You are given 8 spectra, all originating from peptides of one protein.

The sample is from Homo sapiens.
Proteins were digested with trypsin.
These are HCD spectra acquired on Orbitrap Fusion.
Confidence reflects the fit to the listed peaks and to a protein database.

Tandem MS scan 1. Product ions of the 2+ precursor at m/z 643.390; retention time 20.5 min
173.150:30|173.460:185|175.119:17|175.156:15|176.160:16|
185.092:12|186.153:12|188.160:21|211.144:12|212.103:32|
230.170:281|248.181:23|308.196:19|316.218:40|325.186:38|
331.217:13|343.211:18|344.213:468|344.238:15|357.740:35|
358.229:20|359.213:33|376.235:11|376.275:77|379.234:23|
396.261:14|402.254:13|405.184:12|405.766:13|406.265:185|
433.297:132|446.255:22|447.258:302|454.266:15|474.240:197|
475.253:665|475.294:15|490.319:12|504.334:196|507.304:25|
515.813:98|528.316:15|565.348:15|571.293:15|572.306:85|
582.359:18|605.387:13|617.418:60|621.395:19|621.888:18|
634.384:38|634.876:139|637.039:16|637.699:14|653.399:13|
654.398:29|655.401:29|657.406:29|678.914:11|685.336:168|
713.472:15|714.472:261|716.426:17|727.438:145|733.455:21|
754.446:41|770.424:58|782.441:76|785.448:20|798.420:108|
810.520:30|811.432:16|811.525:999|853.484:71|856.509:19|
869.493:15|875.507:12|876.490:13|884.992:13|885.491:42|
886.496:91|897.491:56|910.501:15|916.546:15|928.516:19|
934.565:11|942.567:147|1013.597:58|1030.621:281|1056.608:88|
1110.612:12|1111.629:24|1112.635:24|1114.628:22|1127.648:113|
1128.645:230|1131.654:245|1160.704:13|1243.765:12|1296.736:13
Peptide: [TMT6plex]-NMPPIAGK[TMT6plex]
Match probability: 0.99
Competing matches: -
Annotated peaks: 811.53: y6, 475.25: b2, 344.21: b1, 447.26: a2, 230.17: cleaved tag, 714.47: y5, 504.33: y3, 406.27: y6++, 942.57: y7, 634.88: precursor-NH3++, 433.30: y2, 572.31: b3, 376.28: y1, 782.44: b5, 853.48: b6, 617.42: y4, 754.45: a5, 316.22: a1, 634.38: precursor-H2O++, 357.74: y5++, 379.23: PPIA internal, 308.20: PPI internal, 910.50: b7, 211.14: PI internal
Apparently also in the isolation window: [TMT6plex]-EDPNLVPSISNK[TMT6plex]R (3+, m/z 643.04): 175.12: y1, 474.24: b2, 571.29: b3, 685.34: b4, 733.46: y4, 798.42: b5, 897.49: b6, 1030.62: y7

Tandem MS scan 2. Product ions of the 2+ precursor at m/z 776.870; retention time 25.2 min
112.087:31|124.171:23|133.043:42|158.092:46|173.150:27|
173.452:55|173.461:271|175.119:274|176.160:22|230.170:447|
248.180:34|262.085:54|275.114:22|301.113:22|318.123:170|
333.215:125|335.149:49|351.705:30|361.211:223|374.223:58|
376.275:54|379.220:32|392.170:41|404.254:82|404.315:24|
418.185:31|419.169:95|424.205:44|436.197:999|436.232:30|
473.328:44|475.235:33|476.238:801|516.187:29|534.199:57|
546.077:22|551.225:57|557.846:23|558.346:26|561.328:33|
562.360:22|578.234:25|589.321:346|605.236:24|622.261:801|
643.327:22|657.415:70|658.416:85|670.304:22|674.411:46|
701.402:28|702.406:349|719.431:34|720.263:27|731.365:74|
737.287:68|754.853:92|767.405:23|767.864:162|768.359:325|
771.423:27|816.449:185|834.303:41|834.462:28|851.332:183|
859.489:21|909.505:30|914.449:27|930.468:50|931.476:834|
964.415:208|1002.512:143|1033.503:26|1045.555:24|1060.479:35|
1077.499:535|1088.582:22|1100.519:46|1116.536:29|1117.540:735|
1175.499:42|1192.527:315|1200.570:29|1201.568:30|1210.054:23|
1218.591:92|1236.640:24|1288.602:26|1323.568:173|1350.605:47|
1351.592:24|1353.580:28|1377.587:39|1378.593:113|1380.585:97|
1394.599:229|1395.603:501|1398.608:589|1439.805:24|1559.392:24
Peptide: [TMT6plex]-MDLLNDADTC[Carbamidomethyl]R
Match probability: 0.99
Competing matches: -
Annotated peaks: 436.20: y3, 931.48: b6, 622.26: y5, 476.24: b2, 1117.54: b8, 1077.50: y9, 230.17: cleaved tag, 702.41: b4, 589.32: b3, 768.36: precursor-NH3++, 1192.53: y10, 175.12: y1, 361.21: b1, 964.42: y8, 816.45: b5, 851.33: y7, 318.12: y2-NH3, 767.86: precursor-H2O++, 1002.51: b7, 333.22: a1, 419.17: y3-NH3, 1218.59: b9, 737.29: y6, 534.20: y4-NH3, 551.23: y4, 262.09: TC[Carbamidomethyl] internal, 335.15: y2, 1100.52: b8-NH3, 158.09: y1-NH3, 674.41: a4, 133.04: imm C(cam), 1175.50: y10-NH3, 834.30: y7-NH3, 1060.48: y9-NH3, 561.33: a3, 418.19: y3-H2O, 112.09: imm R-NH3, 1201.57: b9-NH3, 1200.57: b9-H2O, 914.45: b6-NH3, 720.26: y6-NH3, 605.24: y5-NH3, 301.11: NDA internal

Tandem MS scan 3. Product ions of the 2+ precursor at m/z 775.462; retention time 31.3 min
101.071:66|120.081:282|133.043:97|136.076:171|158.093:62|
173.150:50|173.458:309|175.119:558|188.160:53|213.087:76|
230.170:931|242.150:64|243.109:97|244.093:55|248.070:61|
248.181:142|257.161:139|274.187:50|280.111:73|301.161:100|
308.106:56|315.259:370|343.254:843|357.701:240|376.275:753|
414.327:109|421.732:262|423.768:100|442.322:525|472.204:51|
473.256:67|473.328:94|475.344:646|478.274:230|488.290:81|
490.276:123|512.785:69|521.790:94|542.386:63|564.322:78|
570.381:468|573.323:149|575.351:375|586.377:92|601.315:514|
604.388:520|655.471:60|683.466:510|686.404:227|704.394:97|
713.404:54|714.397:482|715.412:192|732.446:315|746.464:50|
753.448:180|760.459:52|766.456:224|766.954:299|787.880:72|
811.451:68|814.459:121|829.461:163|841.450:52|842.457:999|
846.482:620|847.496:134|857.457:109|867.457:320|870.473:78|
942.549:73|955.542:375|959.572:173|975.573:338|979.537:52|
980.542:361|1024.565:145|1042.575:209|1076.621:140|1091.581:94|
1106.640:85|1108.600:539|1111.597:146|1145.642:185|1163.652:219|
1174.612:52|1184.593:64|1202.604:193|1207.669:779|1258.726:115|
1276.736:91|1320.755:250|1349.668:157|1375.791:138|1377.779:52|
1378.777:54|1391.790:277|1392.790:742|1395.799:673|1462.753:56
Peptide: [TMT6plex]-LVQLYETSLVR
Match probability: 0.99
Competing matches: -
Annotated peaks: 230.17: cleaved tag, 343.25: b1, 1207.67: y10, 175.12: y1, 1108.60: y9, 442.32: b2, 683.47: b4, 570.38: b3, 575.35: y5, 315.26: a1, 980.54: y8, 975.57: b6, 867.46: y7, 766.95: precursor-NH3++, 766.46: precursor-H2O++, 1163.65: b8, 1145.64: b8-H2O, 136.08: imm Y, 1076.62: b7, 257.16: y2-NH3, 1258.73: b9-H2O, 414.33: a2, 704.39: y6, 1091.58: y9-NH3, 1276.74: b9, 101.07: imm Q, 542.39: a3, 158.09: y1-NH3, 655.47: a4, 274.19: y2

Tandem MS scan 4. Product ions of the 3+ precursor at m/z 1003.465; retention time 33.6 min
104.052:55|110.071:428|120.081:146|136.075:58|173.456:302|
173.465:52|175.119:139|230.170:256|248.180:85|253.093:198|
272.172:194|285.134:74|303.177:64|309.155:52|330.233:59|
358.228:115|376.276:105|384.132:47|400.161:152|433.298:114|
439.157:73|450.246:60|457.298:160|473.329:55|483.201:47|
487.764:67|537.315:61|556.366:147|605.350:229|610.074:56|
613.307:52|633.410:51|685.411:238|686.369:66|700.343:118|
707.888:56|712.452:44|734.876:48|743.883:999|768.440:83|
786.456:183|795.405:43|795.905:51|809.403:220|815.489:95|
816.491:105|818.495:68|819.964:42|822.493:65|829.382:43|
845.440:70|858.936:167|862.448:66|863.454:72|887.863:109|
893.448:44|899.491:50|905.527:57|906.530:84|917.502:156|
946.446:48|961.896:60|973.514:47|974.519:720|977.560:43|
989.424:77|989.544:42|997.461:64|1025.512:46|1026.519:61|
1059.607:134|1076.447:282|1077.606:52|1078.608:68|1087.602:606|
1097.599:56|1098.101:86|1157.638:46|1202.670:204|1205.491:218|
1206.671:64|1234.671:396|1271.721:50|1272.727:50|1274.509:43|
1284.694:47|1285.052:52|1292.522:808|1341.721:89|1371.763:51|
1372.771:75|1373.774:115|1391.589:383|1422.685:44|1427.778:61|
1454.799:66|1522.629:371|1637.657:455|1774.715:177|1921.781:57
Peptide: [TMT6plex]-QVVETMGLFHDMVSESC[Carbamidomethyl]ESYFQR
Match probability: 0.99
Competing matches: -
Annotated peaks: 743.88: b11++, 1292.52: y10, 974.52: b7, 1087.60: b8, 1637.66: y13, 110.07: imm H, 1234.67: b9, 1391.59: y11, 1522.63: y12, 1076.45: y8, 230.17: cleaved tag, 685.41: b4, 809.40: b12++, 1205.49: y9, 253.09: HD internal, 786.46: b5, 1774.72: y14, 858.94: b13++, 457.30: b2, 917.50: b6, 400.16: FHD internal, 556.37: b3, 120.08: imm F, 175.12: y1, 1059.61: a8, 700.34: y5, 358.23: b1, 887.86: y14++, 768.44: b5-H2O, 285.13: FH internal, 686.37: b10++, 1206.67: a9, 303.18: y2, 997.46: precursor-H2O+++, 450.25: y3, 330.23: a1, 136.08: imm Y, 1921.78: y15, 104.05: imm M, 613.31: y4, 899.49: b6-H2O, 734.88: b11-H2O++, 483.20: HDMV internal, 384.13: HDM internal, 893.45: b14-H2O++, 829.38: y6, 1274.51: y10-H2O

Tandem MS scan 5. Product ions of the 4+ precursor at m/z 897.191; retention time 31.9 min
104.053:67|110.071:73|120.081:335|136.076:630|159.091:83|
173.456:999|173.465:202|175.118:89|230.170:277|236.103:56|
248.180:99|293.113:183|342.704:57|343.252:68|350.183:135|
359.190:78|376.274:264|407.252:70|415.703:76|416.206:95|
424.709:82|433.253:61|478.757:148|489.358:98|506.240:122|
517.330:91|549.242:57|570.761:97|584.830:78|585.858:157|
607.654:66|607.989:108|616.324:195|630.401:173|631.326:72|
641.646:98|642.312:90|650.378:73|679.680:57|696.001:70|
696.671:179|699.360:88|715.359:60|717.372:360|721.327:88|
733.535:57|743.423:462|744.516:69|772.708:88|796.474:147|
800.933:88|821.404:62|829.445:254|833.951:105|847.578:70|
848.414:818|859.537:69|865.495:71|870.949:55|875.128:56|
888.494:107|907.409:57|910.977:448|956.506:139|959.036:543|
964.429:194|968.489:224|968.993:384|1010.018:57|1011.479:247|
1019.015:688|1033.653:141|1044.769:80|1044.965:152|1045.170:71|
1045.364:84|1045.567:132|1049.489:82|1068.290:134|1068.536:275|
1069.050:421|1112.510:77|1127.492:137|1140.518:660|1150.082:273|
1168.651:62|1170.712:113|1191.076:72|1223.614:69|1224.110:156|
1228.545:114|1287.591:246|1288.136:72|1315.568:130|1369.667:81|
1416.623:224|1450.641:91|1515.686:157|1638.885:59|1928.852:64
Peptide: [TMT6plex]-GSNQTMYEFYVTDYGDWEHWNK[TMT6plex]K[TMT6plex]
Match probability: 0.99
Competing matches: -
Annotated peaks: 848.41: b6, 1019.02: y12++, 1140.52: b8, 136.08: imm Y, 743.42: y7++, 910.98: y10++, 968.99: y11++ iso1, 717.37: b5, 120.08: imm F, 230.17: cleaved tag, 1150.08: y14++, 376.27: y1, 829.45: y9++, 1011.48: b7, 1287.59: b9, 968.49: y11++, 616.32: b4, 293.11: YE internal, 585.86: y5++, 1224.11: y15++ iso1, 1033.65: y4, 1170.71: y5, 607.99: y10+++ iso1, 517.33: y4++, 1450.64: b10, 699.36: b5-H2O, 800.93: y8++, 159.09: imm W, 1369.67: y17++, 650.38: y6++, 110.07: imm H, 1288.14: y16++, 847.58: y3, 1223.61: y15++, 104.05: imm M, 607.65: y10+++, 1928.85: b14, 679.68: y12+++, 733.54: y2, 1010.02: y12-H2O++

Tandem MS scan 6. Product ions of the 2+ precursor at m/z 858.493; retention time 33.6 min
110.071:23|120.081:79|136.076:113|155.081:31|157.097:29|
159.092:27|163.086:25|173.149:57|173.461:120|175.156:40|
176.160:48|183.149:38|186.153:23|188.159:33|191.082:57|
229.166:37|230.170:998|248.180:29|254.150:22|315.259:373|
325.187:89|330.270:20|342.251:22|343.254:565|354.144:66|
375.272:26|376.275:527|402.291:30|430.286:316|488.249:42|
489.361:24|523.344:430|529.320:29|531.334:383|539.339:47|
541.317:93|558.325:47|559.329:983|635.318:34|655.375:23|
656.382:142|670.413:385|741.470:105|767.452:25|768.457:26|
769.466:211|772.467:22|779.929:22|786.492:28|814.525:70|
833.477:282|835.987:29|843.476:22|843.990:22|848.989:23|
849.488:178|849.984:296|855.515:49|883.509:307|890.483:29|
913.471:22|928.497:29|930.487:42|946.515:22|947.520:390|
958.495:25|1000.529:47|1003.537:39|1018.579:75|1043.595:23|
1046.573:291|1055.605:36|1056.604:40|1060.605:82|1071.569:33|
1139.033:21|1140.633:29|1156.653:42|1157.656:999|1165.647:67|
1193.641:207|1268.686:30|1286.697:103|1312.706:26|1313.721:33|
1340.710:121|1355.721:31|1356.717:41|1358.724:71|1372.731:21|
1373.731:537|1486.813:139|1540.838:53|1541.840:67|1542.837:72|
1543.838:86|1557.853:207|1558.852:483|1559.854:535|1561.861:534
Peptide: [TMT6plex]-ISEPINYFFK[TMT6plex]
Match probability: 0.99
Competing matches: -
Annotated peaks: 1157.66: y7, 230.17: cleaved tag, 559.33: b3, 343.25: b1, 1373.73: y9, 376.28: y1, 523.34: y2, 947.52: y5, 670.41: y3, 531.33: a3, 315.26: a1, 430.29: b2, 883.51: b6, 849.98: precursor-NH3++, 1046.57: b7, 833.48: y4, 769.47: b5, 1193.64: b8, 849.49: precursor-H2O++, 656.38: b4, 1340.71: b9, 136.08: imm Y, 741.47: a5, 1286.70: y8, 541.32: b3-H2O, 325.19: PIN internal, 1060.61: y6, 120.08: imm F, 1018.58: a7, 1165.65: a8, 855.52: a6, 930.49: y5-NH3, 488.25: PINY internal, 1356.72: y9-NH3, 635.32: PINYF internal, 1355.72: y9-H2O, 1268.69: y8-H2O, 402.29: a2, 1140.63: y7-NH3

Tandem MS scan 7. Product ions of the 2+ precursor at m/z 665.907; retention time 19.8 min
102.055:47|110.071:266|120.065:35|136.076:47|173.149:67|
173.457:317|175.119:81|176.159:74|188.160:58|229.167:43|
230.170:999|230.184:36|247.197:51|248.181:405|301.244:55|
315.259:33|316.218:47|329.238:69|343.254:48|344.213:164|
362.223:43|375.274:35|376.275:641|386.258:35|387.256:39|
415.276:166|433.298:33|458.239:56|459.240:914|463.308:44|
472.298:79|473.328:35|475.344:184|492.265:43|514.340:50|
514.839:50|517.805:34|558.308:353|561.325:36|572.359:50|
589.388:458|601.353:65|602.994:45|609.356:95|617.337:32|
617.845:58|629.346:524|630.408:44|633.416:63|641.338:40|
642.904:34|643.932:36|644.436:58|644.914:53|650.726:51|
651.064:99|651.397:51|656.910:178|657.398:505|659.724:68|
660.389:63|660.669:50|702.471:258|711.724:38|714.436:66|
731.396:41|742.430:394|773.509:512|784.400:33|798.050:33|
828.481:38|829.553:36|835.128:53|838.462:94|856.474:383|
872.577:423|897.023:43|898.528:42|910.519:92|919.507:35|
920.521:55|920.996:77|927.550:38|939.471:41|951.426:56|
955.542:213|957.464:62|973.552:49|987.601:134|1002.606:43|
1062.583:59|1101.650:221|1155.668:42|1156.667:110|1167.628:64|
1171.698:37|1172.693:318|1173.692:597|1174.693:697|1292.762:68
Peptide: [TMT6plex]-NDVAINVK[TMT6plex]
Match probability: 0.99
Competing matches: -
Annotated peaks: 230.17: cleaved tag, 459.24: b2, 376.28: y1, 629.35: b4, 773.51: y5, 657.40: precursor-NH3++, 589.39: y3, 872.58: y6, 742.43: b5, 856.47: b6, 558.31: b3, 702.47: y4, 955.54: b7, 475.34: y2, 344.21: b1, 987.60: y7, 838.46: b6-H2O, 714.44: a5, 601.35: a4, 572.36: y3-NH3, 316.22: a1, 387.26: y5++, 927.55: a7, 828.48: a6

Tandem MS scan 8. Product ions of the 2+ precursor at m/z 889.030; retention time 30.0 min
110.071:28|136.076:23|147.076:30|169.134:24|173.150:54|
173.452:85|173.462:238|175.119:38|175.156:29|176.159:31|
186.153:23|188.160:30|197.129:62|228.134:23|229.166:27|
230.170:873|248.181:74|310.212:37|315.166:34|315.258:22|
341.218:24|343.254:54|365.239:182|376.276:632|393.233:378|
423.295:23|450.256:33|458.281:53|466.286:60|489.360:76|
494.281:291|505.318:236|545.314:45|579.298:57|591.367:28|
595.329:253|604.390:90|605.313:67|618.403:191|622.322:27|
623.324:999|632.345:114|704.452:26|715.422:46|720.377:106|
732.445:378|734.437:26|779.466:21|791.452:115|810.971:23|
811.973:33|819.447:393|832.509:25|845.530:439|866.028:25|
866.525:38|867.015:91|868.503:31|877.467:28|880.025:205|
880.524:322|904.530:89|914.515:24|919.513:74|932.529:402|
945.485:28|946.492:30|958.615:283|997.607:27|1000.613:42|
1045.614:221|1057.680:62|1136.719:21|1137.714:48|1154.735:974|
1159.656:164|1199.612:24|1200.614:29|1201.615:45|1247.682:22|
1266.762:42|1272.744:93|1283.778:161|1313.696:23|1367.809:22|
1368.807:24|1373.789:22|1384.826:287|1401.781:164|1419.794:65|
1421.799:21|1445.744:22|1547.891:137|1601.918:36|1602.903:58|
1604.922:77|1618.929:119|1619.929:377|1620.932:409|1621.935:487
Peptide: [TMT6plex]-YTEPVILNLEK[TMT6plex]
Match probability: 0.99
Competing matches: -
Annotated peaks: 623.32: b3, 1154.74: y8, 230.17: cleaved tag, 376.28: y1, 845.53: y5, 932.53: b6, 819.45: b5, 393.23: b1, 732.45: y4, 880.52: precursor-NH3++, 494.28: b2, 1384.83: y10, 958.62: y6, 595.33: a3, 505.32: y2, 1045.61: b7, 880.03: precursor-H2O++, 618.40: y3, 365.24: a1, 1401.78: b10, 1159.66: b8, 1283.78: y9, 791.45: a5, 720.38: b4, 1272.74: b9, 904.53: a6, 605.31: b3-H2O, 197.13: PV internal, 1057.68: y7, 466.29: a2, 1137.71: y8-NH3, 715.42: y4-NH3, 1266.76: y9-NH3, 310.21: PVI internal, 914.52: b6-H2O, 341.22: ILN internal, 1368.81: y10-NH3 iso1, 169.13: PV-CO internal, 136.08: imm Y, 228.13: LN internal, 423.30: PVIL internal, 1373.79: a10, 1367.81: y10-NH3, 1136.72: y8-H2O

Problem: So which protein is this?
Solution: Dynein axonemal heavy chain 8 (DNAH8, Q96JB1).